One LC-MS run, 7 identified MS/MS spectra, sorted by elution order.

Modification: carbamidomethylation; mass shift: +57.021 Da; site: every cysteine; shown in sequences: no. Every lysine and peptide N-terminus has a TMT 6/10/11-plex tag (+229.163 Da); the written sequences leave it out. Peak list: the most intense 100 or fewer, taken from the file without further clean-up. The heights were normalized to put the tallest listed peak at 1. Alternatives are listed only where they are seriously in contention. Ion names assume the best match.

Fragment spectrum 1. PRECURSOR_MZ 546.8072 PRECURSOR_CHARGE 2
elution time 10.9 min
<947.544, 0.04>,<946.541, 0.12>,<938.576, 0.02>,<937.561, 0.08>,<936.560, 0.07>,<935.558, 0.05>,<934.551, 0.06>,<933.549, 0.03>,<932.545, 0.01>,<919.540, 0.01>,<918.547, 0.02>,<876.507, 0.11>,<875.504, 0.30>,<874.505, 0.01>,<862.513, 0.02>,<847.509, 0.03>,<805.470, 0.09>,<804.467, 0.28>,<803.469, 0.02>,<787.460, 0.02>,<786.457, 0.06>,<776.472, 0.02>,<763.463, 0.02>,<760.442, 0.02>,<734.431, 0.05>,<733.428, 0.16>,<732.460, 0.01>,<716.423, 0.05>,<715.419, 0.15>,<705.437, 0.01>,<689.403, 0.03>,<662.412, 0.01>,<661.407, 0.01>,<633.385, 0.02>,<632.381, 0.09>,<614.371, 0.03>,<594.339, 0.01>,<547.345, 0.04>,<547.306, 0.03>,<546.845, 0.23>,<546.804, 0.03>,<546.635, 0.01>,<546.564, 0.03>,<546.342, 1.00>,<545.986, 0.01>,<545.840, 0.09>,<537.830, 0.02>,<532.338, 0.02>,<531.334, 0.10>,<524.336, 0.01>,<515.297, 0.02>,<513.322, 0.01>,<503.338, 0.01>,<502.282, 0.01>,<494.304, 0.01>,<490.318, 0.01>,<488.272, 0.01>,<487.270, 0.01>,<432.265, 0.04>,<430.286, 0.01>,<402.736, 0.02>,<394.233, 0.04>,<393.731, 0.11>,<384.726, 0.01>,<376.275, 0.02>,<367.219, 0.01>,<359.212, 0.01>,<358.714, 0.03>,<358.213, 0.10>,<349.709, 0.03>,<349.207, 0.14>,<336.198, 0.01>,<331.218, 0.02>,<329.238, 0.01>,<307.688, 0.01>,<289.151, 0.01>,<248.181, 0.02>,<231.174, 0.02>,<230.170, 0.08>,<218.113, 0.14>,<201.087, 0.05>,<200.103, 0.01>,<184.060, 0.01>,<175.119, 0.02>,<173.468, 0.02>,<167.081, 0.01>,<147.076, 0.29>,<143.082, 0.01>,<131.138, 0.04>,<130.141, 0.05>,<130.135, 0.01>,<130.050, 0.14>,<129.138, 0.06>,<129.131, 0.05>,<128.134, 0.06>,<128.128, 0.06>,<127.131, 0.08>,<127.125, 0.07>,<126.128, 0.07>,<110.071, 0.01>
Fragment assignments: 147.076 y1; 218.113 y2; 289.151 y3; 331.218 b1; 432.265 b2; 531.334 b3; 632.381 b4; 733.428 b5; 804.467 b6; 875.504 b7; 946.541 b8; 200.103 y2-H2O; 201.087 y2-NH3; 513.322 b3-H2O; 614.371 b4-H2O; 715.419 b5-H2O; 786.457 b6-H2O; 503.338 a3; 705.437 a5; 776.472 a6; 847.509 a7; 918.547 a8; 546.804 precursor++; 143.082 int(AA); 230.170 cleaved tag; 126.128 tag reporter; 127.125 tag reporter; 127.131 tag reporter; 128.128 tag reporter; 128.134 tag reporter; 129.131 tag reporter; 129.138 tag reporter; 130.135 tag reporter; 130.141 tag reporter; 131.138 tag reporter; 231.174 cleaved tag isotope; 532.338 b3 isotope; 547.306 precursor++ isotope; 633.385 b4 isotope; 716.423 b5-H2O isotope; 734.431 b5 isotope; 787.460 b6-H2O isotope; 805.470 b6 isotope; 876.507 b7 isotope; 947.544 b8 isotope
Peptide: TTVTTAAAQ - almost certain, 99%
Chemical formula: C43[13C]4H82N11[15N]O17; Matched intensity: 52%; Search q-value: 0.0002; Taxon: Chaetomium thermophilum

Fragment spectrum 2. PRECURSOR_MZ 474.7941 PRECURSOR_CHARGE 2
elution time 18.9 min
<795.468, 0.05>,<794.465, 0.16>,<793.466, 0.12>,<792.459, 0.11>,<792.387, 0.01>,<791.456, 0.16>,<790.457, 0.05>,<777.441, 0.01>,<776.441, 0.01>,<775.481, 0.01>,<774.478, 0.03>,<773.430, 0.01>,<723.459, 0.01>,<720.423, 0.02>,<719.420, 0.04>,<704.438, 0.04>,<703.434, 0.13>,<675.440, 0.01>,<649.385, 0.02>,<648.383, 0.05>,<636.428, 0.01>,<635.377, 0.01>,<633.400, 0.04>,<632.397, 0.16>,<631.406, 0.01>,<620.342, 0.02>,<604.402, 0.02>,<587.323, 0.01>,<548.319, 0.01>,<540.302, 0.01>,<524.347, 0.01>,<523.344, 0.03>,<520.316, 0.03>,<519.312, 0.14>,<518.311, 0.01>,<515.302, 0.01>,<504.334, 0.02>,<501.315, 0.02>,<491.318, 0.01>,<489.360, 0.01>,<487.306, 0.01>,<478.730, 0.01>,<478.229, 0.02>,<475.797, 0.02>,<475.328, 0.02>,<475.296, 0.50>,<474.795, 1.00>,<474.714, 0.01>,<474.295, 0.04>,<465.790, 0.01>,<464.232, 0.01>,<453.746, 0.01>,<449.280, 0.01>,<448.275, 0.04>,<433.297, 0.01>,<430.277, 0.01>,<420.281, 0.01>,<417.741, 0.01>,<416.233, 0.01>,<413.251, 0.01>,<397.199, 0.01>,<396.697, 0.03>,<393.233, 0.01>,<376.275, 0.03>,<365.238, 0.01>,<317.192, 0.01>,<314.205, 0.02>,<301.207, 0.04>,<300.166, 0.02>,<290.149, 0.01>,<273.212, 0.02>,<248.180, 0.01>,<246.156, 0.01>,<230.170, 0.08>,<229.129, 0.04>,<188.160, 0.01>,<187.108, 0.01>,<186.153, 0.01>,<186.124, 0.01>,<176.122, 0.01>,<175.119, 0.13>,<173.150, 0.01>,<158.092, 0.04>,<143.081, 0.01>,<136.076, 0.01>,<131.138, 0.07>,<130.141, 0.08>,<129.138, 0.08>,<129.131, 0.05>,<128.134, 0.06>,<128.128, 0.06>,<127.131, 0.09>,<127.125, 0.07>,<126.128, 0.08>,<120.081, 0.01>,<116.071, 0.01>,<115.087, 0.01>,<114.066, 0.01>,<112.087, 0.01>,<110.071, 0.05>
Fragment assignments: 175.119 y1; 246.156 y2; 317.192 y3; 430.277 y4; 501.315 y5; 648.383 y6; 301.207 b1; 448.275 b2; 519.312 b3; 632.397 b4; 703.434 b5; 774.478 b6; 158.092 y1-NH3; 229.129 y2-NH3; 300.166 y3-NH3; 413.251 y4-NH3; 273.212 a1; 420.281 a2; 491.318 a3; 604.402 a4; 675.440 a5; 465.790 precursor-H2O++; 474.795 precursor++; 115.087 int(AA-CO); 143.081 int(AA); 112.087 imm(R-NH3); 120.081 imm(F); 230.170 cleaved tag; 126.128 tag reporter; 127.125 tag reporter; 127.131 tag reporter; 128.128 tag reporter; 128.134 tag reporter; 129.131 tag reporter; 129.138 tag reporter; 130.141 tag reporter; 131.138 tag reporter; 176.122 y1 isotope; 449.280 b2 isotope; 475.296 precursor++ isotope; 475.797 precursor++ 2nd isotope; 520.316 b3 isotope; 633.400 b4 isotope; 649.385 y6 isotope; 704.438 b5 isotope; 775.481 b6 isotope
Peptide: AFALAAR - almost certain, 99%
Chemical formula: C41[13C]4H74N11[15N]O10; Matched intensity: 72%; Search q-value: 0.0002; Taxon: Chaetomium thermophilum

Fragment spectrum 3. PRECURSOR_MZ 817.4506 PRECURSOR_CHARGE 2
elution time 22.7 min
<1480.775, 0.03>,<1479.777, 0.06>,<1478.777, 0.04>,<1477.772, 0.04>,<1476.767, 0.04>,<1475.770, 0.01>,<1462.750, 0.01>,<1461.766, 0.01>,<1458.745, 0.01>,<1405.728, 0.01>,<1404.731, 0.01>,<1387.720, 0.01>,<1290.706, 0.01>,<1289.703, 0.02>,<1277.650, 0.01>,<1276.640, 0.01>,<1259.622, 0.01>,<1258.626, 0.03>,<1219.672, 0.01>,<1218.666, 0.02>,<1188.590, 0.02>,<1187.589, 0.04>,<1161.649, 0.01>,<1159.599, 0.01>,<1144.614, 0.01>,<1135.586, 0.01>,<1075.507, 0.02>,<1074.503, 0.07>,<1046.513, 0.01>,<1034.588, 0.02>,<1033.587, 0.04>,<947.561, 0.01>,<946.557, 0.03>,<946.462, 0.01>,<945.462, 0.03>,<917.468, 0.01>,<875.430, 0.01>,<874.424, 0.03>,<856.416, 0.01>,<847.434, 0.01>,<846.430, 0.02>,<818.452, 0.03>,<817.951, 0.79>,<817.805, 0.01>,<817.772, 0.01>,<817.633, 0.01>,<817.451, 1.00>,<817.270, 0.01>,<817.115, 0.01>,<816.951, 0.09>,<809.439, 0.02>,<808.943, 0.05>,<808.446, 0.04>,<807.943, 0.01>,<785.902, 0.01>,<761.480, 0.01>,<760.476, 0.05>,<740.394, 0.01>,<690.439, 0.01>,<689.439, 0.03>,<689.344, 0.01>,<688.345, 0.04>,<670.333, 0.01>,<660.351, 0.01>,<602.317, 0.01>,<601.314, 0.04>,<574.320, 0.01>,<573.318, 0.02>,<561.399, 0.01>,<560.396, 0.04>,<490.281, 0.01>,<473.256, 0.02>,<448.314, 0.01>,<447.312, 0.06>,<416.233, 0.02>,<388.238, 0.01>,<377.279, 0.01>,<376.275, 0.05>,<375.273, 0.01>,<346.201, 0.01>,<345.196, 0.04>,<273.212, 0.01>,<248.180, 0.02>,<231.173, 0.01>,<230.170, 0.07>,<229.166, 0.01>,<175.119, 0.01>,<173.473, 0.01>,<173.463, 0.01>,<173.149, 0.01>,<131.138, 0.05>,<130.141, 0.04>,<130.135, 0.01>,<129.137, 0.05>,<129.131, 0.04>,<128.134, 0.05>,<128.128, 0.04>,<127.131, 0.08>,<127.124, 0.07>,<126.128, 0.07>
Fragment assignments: 376.275 y1; 447.312 y2; 560.396 y3; 689.439 y4; 760.476 y5; 946.557 y6; 1033.587 y7; 1161.649 y8; 1218.666 y9; 1289.703 y10; 345.196 b1; 416.233 b2; 473.256 b3; 601.314 b4; 688.345 b5; 874.424 b6; 945.462 b7; 1074.503 b8; 1187.589 b9; 1258.626 b10; 1144.614 y8-NH3; 670.333 b5-H2O; 856.416 b6-H2O; 388.238 a2; 573.318 a4; 660.351 a5; 846.430 a6; 917.468 a7; 1046.513 a8; 1159.599 a9; 808.446 precursor-H2O++; 808.943 precursor-NH3++; 817.451 precursor++; 230.170 cleaved tag; 126.128 tag reporter; 127.124 tag reporter; 127.131 tag reporter; 128.128 tag reporter; 128.134 tag reporter; 129.131 tag reporter; 129.137 tag reporter; 130.135 tag reporter; 130.141 tag reporter; 131.138 tag reporter; 231.173 cleaved tag isotope; 346.201 b1 isotope; 377.279 y1 isotope; 448.314 y2 isotope; 561.399 y3 isotope; 574.320 a4 isotope; 602.317 b4 isotope; 689.344 b5 isotope; 690.439 y4 isotope; 761.480 y5 isotope; 809.439 precursor-NH3++ isotope; 847.434 a6 isotope; 875.430 b6 isotope; 946.462 b7 isotope; 947.561 y6 isotope; 1034.588 y7 isotope; 1075.507 b8 isotope; 1188.590 b9 isotope; 1219.672 y9 isotope; 1259.622 b10 isotope; 1290.706 y10 isotope
Peptide: DAGQSWAEIAK - almost certain, 99%
Chemical formula: C67[13C]8H118N16[15N]2O22; Matched intensity: 68%; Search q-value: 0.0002; Taxon: Chaetomium thermophilum

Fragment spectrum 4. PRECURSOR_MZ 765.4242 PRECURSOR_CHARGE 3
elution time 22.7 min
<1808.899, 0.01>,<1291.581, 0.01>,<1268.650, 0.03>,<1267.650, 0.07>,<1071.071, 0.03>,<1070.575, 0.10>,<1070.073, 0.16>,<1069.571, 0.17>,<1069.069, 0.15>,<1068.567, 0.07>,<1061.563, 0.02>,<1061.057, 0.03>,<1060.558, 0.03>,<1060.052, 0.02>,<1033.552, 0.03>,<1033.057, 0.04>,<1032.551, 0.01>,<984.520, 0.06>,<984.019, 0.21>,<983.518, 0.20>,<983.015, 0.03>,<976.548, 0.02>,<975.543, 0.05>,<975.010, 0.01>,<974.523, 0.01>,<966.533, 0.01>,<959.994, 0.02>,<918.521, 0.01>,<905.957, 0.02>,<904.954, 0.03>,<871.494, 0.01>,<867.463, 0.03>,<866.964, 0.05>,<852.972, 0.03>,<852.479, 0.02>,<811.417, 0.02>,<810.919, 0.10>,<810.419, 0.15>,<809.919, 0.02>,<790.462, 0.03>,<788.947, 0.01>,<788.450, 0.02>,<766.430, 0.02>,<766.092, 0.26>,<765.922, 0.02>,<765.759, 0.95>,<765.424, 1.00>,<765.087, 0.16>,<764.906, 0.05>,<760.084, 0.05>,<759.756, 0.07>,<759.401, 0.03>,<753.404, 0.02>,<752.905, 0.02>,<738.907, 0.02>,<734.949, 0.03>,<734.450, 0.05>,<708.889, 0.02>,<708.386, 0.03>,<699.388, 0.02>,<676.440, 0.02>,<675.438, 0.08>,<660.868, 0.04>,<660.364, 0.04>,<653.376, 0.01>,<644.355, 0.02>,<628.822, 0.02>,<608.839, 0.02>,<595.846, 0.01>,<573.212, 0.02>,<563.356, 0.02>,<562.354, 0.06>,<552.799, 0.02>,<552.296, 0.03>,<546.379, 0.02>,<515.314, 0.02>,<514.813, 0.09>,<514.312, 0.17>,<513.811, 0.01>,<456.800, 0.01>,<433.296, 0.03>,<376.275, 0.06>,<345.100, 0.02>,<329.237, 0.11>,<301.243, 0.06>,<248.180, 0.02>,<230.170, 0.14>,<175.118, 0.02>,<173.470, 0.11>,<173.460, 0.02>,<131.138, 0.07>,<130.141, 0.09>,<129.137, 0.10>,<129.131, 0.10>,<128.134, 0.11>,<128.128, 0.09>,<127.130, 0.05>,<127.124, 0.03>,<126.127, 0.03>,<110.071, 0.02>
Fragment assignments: 376.275 y1; 562.354 y2; 675.438 y3; 790.462 y4; 918.521 y5; 975.543 y6; 1267.650 y8; 983.518 y12++; 329.237 b1; 456.800 b4++; 514.312 b5++; 595.846 b6++; 660.364 b7++; 752.905 b9++; 810.419 b10++; 866.964 b11++; 959.994 b12++; 975.010 y12-NH3++; 301.243 a1; 759.756 precursor-NH3+++; 765.424 precursor+++; 699.388 int(PKED); 230.170 cleaved tag; 126.127 tag reporter; 127.124 tag reporter; 127.130 tag reporter; 128.128 tag reporter; 128.134 tag reporter; 129.131 tag reporter; 129.137 tag reporter; 130.141 tag reporter; 131.138 tag reporter; 514.813 b5++ isotope; 515.314 b5++ 2nd isotope; 563.356 y2 isotope; 660.868 b7++ isotope; 676.440 y3 isotope; 753.404 b9++ isotope; 760.084 precursor-NH3+++ isotope; 765.759 precursor+++ isotope; 766.092 precursor+++ 2nd isotope; 766.430 precursor+++ 3rd isotope; 810.919 b10++ isotope; 811.417 b10++ 2nd isotope; 867.463 b11++ isotope; 976.548 y6 isotope; 984.019 y12++ isotope; 984.520 y12++ 2nd isotope; 1268.650 y8 isotope
Peptide: VPKEDYEGQDLWK - almost certain, 99%
Chemical formula: C97[13C]12H167N20[15N]3O30; Matched intensity: 73%; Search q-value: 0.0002; Taxon: Chaetomium thermophilum

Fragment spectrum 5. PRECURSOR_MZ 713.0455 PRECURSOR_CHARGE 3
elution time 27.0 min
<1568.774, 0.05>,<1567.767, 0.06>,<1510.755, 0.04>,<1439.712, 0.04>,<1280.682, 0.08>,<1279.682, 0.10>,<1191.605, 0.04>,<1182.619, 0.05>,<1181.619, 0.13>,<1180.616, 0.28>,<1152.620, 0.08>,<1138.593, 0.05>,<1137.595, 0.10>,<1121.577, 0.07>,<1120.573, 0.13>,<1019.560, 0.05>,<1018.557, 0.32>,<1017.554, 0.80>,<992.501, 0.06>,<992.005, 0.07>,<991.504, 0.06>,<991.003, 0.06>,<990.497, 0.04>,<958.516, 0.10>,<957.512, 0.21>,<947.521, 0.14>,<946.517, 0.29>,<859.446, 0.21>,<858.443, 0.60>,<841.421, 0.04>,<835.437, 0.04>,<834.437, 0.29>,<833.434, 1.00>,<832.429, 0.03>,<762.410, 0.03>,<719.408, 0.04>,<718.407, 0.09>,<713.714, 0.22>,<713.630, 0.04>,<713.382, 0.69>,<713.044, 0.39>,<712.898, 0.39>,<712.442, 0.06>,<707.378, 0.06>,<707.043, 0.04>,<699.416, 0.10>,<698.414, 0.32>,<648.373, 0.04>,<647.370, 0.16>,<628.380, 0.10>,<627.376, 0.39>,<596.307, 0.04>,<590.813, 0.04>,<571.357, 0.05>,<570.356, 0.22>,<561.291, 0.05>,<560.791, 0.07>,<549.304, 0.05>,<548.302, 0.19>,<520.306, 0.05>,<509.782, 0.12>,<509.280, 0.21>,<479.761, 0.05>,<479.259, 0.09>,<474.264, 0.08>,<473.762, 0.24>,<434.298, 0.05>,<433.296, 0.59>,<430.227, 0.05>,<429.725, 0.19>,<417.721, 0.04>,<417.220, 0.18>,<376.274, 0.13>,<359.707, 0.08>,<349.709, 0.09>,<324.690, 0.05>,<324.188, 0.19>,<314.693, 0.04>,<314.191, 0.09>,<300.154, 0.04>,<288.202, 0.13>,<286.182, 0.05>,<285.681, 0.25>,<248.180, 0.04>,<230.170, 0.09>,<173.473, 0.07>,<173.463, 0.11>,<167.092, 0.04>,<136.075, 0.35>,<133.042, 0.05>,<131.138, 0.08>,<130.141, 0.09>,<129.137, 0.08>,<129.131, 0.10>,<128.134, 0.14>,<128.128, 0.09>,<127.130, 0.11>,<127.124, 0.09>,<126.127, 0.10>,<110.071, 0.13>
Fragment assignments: 376.274 y1; 433.296 y2; 570.356 y3; 285.681 y3++; 627.376 y4; 314.191 y4++; 698.414 y5; 349.709 y5++; 858.443 y6; 429.725 y6++; 957.512 y7; 479.259 y7++; 1120.573 y8; 560.791 y8++; 1191.605 y9; 596.307 y9++; 548.302 b3; 647.370 b4; 718.407 b5; 833.434 b6; 946.517 b7; 1017.554 b8; 1180.616 b9; 1279.682 b10; 1439.712 b11; 1510.755 b12; 1567.767 b13; 841.421 y6-NH3; 520.306 a3; 1152.620 a9; 707.043 precursor-H2O+++; 713.044 precursor+++; 300.154 int(ADL); 110.071 imm(H); 133.042 imm(C(cam)); 136.075 imm(Y); 230.170 cleaved tag; 126.127 tag reporter; 127.124 tag reporter; 127.130 tag reporter; 128.128 tag reporter; 128.134 tag reporter; 129.131 tag reporter; 129.137 tag reporter; 130.141 tag reporter; 131.138 tag reporter; 286.182 y3++ isotope; 314.693 y4++ isotope; 430.227 y6++ isotope; 434.298 y2 isotope; 479.761 y7++ isotope; 549.304 b3 isotope; 561.291 y8++ isotope; 571.357 y3 isotope; 628.380 y4 isotope; 648.373 b4 isotope; 699.416 y5 isotope; 707.378 precursor-H2O+++ isotope; 713.382 precursor+++ isotope; 713.714 precursor+++ 2nd isotope; 719.408 b5 isotope; 834.437 b6 isotope; 835.437 b6 2nd isotope; 859.446 y6 isotope; 947.521 b7 isotope; 958.516 y7 isotope; 1018.557 b8 isotope; 1019.560 b8 2nd isotope; 1121.577 y8 isotope; 1181.619 b9 isotope; 1182.619 b9 2nd isotope; 1280.682 b10 isotope; 1568.774 b13 isotope
Peptide: GNFVADLAYVCAGHGK - almost certain, 99%
Chemical formula: C90[13C]8H151N23[15N]2O26S; Matched intensity: 82%; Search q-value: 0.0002; Taxon: Chaetomium thermophilum

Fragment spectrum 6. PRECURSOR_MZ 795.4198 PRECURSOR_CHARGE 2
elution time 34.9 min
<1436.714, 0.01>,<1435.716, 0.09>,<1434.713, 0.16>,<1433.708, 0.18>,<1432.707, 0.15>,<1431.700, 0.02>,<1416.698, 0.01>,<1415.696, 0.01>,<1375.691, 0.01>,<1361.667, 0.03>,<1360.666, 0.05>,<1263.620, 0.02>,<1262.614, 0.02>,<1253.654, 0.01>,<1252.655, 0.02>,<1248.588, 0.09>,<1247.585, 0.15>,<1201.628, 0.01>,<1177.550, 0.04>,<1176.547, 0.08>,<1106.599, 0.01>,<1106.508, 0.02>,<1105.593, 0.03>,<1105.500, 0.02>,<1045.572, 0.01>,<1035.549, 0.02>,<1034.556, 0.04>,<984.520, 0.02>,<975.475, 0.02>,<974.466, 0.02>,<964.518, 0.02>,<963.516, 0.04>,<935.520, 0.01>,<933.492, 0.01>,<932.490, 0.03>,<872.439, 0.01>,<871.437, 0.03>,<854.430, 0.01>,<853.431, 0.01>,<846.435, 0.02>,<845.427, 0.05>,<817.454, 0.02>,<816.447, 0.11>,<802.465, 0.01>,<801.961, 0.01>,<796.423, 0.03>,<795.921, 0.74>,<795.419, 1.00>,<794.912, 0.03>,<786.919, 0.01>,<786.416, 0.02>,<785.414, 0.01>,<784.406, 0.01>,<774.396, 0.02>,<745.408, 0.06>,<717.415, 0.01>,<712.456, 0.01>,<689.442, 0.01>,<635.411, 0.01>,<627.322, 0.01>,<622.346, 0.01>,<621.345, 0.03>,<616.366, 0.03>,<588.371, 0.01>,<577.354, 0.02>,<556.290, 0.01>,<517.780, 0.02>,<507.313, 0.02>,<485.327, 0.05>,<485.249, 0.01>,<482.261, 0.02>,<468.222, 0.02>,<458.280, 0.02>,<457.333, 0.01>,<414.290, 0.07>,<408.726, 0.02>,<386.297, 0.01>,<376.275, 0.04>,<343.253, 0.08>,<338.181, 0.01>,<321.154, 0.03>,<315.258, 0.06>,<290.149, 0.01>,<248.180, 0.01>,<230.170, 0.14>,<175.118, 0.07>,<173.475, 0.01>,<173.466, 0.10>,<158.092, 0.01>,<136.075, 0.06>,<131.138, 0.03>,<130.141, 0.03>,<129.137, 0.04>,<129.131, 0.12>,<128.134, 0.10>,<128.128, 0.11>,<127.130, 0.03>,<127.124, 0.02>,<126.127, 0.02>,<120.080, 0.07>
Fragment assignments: 175.118 y1; 338.181 y2; 485.249 y3; 556.290 y4; 627.322 y5; 774.396 y6; 845.427 y7; 974.466 y8; 1105.500 y9; 1176.547 y10; 1247.585 y11; 343.253 b1; 414.290 b2; 485.327 b3; 616.366 b4; 745.408 b5; 816.447 b6; 963.516 b7; 1034.556 b8; 1105.593 b9; 1252.655 b10; 158.092 y1-NH3; 321.154 y2-NH3; 468.222 y3-NH3; 315.258 a1; 386.297 a2; 457.333 a3; 588.371 a4; 717.415 a5; 935.520 a7; 786.416 precursor-H2O++; 795.419 precursor++; 290.149 int(AFA); 120.080 imm(F); 136.075 imm(Y); 230.170 cleaved tag; 126.127 tag reporter; 127.124 tag reporter; 127.130 tag reporter; 128.128 tag reporter; 128.134 tag reporter; 129.131 tag reporter; 129.137 tag reporter; 130.141 tag reporter; 131.138 tag reporter; 786.919 precursor-H2O++ isotope; 795.921 precursor++ isotope; 796.423 precursor++ 2nd isotope; 817.454 b6 isotope; 846.435 y7 isotope; 964.518 b7 isotope; 975.475 y8 isotope; 1106.508 y9 isotope; 1106.599 b9 isotope; 1177.550 y10 isotope; 1248.588 y11 isotope; 1253.654 b10 isotope
Peptide: LAAMEAFAAFYR - almost certain, 99%
Chemical formula: C72[13C]4H113N16[15N]O18S; Matched intensity: 75%; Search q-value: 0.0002; Taxon: Chaetomium thermophilum

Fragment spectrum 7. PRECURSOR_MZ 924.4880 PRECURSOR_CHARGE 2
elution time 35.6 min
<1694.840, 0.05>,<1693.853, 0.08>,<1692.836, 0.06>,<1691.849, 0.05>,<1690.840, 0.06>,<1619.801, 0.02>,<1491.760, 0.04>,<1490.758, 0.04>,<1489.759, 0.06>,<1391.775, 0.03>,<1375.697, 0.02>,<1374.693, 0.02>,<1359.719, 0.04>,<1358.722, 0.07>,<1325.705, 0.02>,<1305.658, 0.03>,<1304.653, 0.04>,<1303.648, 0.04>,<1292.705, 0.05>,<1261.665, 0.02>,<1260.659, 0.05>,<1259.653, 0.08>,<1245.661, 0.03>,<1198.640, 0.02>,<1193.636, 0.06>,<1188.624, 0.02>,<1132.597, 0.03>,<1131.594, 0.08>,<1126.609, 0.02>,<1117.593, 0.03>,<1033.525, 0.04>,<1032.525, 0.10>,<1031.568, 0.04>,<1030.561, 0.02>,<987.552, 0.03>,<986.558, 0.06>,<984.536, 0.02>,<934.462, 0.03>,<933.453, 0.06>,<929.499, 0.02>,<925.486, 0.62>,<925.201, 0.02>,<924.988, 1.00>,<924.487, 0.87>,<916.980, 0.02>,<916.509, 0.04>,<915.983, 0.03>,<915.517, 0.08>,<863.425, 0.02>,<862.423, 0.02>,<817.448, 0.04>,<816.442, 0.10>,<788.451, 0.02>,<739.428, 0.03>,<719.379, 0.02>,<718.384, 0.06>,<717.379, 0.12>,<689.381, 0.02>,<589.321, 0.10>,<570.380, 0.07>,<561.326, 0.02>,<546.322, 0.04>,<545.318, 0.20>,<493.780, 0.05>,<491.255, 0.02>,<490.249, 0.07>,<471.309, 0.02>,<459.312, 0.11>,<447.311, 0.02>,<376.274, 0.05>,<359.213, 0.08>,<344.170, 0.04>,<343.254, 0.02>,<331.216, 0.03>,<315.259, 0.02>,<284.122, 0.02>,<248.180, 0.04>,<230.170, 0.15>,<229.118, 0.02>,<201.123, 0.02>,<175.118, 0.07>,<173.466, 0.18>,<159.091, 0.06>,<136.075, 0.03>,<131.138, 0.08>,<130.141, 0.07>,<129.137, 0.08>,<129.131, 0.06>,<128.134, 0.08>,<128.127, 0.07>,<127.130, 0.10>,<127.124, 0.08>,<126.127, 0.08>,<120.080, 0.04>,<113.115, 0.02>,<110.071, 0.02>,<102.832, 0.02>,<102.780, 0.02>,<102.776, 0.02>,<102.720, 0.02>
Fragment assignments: 175.118 y1; 545.318 y4; 862.423 y7; 933.453 y8; 1032.525 y9; 1131.594 y10; 1259.653 y11; 1358.722 y12; 1489.759 y13; 359.213 b1; 490.249 b2; 589.321 b3; 717.379 b4; 816.442 b5; 915.517 b6; 986.558 b7; 1117.593 b8; 1188.624 b9; 1303.648 b10; 1374.693 b11; 344.170 y2-NH3; 331.216 a1; 561.326 a3; 689.381 a4; 788.451 a5; 915.983 precursor-NH3++; 924.487 precursor++; 159.091 imm(W); 230.170 cleaved tag; 126.127 tag reporter; 127.124 tag reporter; 127.130 tag reporter; 128.127 tag reporter; 128.134 tag reporter; 129.131 tag reporter; 129.137 tag reporter; 130.141 tag reporter; 131.138 tag reporter; 491.255 b2 isotope; 546.322 y4 isotope; 718.384 b4 isotope; 817.448 b5 isotope; 863.425 y7 isotope; 924.988 precursor++ isotope; 925.486 precursor++ 2nd isotope; 934.462 y8 isotope; 987.552 b7 isotope; 1033.525 y9 isotope; 1132.597 y10 isotope; 1260.659 y11 isotope; 1261.665 y11 2nd isotope; 1304.653 b10 isotope; 1305.658 b10 2nd isotope; 1359.719 y12 isotope; 1375.697 b11 isotope; 1490.758 y13 isotope; 1491.760 y13 2nd isotope
Peptide: EMVQVVAMADAIWR - almost certain, 99%
Chemical formula: C79[13C]4H135N20[15N]O22S2; Matched intensity: 78%; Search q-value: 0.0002; Taxon: Chaetomium thermophilum

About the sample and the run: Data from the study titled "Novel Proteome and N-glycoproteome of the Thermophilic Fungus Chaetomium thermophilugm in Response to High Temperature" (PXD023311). Species sampled: Thermochaetoides thermophila. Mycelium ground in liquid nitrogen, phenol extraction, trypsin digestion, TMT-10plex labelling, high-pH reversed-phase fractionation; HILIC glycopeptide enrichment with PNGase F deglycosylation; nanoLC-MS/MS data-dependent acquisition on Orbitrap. The sample: strain: CGMCC 3.17990; material: mycelium; medium: CCM medium; time: 3 days growth; temperature: 30, 50 and 55 °C mixed in one TMT set; fraction: 15. Enzymatic digestion was performed using trypsin. MS/MS on Q Exactive Plus, fragmentation by HCD.